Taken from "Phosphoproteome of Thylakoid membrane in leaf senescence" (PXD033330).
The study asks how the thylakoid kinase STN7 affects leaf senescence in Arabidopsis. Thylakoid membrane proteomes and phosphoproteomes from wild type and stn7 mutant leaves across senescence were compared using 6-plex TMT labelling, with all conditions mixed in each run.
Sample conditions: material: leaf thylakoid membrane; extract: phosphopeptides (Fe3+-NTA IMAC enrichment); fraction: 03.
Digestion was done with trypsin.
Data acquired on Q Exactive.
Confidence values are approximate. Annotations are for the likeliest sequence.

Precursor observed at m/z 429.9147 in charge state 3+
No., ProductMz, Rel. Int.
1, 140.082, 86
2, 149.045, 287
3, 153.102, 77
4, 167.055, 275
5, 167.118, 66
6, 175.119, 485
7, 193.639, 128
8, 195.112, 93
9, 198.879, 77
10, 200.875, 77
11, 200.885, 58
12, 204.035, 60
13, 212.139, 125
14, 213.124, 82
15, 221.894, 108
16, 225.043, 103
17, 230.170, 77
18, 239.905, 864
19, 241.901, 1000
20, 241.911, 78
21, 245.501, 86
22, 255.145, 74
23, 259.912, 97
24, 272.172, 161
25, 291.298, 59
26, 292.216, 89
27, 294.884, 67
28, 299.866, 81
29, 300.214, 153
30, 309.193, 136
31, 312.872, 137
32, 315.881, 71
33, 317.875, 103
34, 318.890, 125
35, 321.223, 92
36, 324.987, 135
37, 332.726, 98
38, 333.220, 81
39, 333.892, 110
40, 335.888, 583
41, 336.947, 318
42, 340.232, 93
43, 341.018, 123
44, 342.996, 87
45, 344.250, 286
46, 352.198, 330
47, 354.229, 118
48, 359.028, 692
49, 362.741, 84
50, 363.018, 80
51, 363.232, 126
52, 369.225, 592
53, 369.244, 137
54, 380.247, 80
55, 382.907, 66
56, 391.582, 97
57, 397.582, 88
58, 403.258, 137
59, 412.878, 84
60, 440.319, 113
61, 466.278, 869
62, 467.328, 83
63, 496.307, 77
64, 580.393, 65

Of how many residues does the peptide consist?
It contains 8 residues.

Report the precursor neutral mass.
1286.722 Da, found by subtracting 1.00728 from the m/z and multiplying the difference by 3.

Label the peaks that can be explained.
466.28 y4 | 369.23 y3 | 175.12 y1 | 352.20 y3-NH3 | 272.17 y2 | 193.64 b1^2 | 321.22 b3^2 | 362.74 b4-H3PO4^2 | 467.33 b2-H2O | 230.17 whole tag | 255.15 y2-NH3

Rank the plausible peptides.
[+229.1629]-RVRT[+79.9663]PPPR
Confidence: 0.99

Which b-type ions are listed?
b1 and b3.

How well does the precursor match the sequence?
The calculated m/z comes out at 429.9131, for an error of +3.7 ppm.

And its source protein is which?
Small ribosomal subunit protein eS26y (RPS26A, P49206), residues 93 to 100; number of other genes with the same peptide: 6.